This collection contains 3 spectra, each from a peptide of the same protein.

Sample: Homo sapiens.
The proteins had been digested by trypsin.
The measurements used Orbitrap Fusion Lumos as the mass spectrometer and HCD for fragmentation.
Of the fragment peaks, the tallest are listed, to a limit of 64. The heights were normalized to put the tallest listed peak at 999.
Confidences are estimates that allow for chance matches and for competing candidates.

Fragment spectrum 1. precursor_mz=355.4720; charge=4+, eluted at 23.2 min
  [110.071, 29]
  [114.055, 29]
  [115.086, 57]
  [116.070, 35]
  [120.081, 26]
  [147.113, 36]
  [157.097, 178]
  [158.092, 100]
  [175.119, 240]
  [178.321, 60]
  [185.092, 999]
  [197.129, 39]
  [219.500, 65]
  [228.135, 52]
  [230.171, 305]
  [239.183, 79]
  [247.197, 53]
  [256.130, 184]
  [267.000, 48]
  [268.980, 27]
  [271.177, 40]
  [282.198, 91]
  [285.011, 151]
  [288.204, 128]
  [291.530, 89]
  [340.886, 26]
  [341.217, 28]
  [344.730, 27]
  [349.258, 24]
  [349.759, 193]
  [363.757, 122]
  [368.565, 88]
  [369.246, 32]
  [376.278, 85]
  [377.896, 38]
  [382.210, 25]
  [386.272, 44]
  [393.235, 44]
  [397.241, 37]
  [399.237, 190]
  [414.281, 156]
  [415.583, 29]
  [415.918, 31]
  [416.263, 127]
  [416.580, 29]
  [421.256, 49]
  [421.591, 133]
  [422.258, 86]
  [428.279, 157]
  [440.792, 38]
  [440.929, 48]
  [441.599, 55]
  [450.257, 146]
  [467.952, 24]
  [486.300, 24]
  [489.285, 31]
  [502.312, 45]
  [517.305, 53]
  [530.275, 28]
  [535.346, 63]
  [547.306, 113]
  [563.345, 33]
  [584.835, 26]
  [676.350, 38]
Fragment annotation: 175.119 = y1, 288.204 = y2, 416.263 = y3, 547.306 = y4, 676.350 = y5, 517.305 = y6++, 386.272 = b1, 291.530 = b3+++, 502.312 = b4++, 377.896 = b5+++, 158.092 = y1-NH3, 271.177 = y2-NH3, 399.237 = y3-NH3, 530.275 = y4-NH3, 363.757 = b2-NH3++, 428.279 = b3-NH3++, 230.171 = whole tag
Best hit: (+229.16)-RK(+229.16)EMQLR
Confidence: 99%
Alternatives: none close

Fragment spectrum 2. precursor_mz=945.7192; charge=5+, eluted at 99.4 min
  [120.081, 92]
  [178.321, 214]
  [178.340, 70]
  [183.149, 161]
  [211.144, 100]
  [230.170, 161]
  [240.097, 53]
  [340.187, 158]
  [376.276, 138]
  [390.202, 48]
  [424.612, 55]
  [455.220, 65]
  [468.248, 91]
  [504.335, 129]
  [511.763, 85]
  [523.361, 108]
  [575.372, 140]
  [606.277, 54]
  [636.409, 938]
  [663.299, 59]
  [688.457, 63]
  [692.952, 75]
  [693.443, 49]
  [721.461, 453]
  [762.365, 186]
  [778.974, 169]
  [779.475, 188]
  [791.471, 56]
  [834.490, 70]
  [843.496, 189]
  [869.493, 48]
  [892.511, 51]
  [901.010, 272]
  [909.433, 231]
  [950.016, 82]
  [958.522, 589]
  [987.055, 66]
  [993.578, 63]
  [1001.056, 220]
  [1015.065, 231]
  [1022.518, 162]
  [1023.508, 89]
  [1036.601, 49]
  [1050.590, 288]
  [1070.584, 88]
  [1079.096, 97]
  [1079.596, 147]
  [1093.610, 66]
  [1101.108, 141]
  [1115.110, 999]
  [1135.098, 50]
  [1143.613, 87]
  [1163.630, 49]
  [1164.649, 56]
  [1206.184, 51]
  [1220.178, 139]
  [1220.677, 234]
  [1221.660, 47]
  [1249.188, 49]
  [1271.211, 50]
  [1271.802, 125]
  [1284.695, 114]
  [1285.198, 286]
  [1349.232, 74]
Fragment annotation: 376.276 = y1, 504.335 = y2, 575.372 = y3, 688.457 = y4, 523.361 = y5++, 1271.802 = y7, 636.409 = y7++, 424.612 = y7+++, 692.952 = y8++, 721.461 = y9++, 778.974 = y10++, 843.496 = y11++, 901.010 = y12++, 958.522 = y13++, 1015.065 = y14++, 1079.096 = y15++, 1143.613 = y16++, 390.202 = b1, 606.277 = b3, 663.299 = b4, 762.365 = b5, 909.433 = b6, 1022.518 = b7, 1001.056 = b16++, 1050.590 = b17++, 1115.110 = b18++, 1163.630 = b19++, 1220.178 = b20++, 1284.695 = b21++, 834.490 = y11-H2O++, 950.016 = y13-NH3++, 1070.584 = y15-NH3++, 1135.098 = y16-NH3++, 183.149 = internal PL-CO, 211.144 = internal PL, 340.187 = internal EPL, 468.248 = internal PLEQ, 120.081 = imm. F, 230.170 = whole tag, 779.475 = y10++ isotope, 1079.596 = y15++ isotope, 1220.677 = b20++ isotope, 1285.198 = b21++ isotope
Best hit: (+229.16)-C(+57.02)SEGVFLLTTTPRPVIVEPLEQLDDEDGLPEK(+229.16)LAQK(+229.16)
Confidence: 99%
Alternatives: none close

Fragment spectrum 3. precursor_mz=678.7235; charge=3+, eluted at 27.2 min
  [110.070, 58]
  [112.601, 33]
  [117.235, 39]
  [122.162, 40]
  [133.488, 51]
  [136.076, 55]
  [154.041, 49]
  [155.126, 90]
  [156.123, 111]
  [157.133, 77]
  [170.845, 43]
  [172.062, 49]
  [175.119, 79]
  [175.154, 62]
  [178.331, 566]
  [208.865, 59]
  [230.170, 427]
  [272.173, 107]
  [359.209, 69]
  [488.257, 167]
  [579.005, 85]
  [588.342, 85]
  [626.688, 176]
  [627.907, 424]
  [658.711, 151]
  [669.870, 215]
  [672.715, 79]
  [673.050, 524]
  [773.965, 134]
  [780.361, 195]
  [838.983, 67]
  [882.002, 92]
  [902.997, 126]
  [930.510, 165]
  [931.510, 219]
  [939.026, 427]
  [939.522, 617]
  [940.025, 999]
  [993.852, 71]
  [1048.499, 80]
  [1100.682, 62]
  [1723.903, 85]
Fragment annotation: 175.119 = y1, 272.173 = y2, 627.907 = y7++, 773.965 = y9++, 359.209 = b1, 488.257 = b2, 780.361 = b4, 1048.499 = b7, 882.002 = b9++, 930.510 = b10++, 672.715 = parent-H2O+++, 673.050 = parent-NH3+++, 136.076 = imm. Y, 230.170 = whole tag
Best hit: (+229.16)-EEYEGPNK(+229.16)K(+229.16)PR
Confidence: 99%
Alternatives: none close

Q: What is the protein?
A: Splicing factor, proline- and glutamine-rich (SFPQ, P23246).

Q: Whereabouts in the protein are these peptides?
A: CSEGVFLLTTTPRPVIVEPLEQLDDEDGLPEKLAQK (431-466), RKEMQLR (560-566), EEYEGPNKKPR (696-706).

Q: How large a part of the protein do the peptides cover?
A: A total of 54 of 707 residues (8%).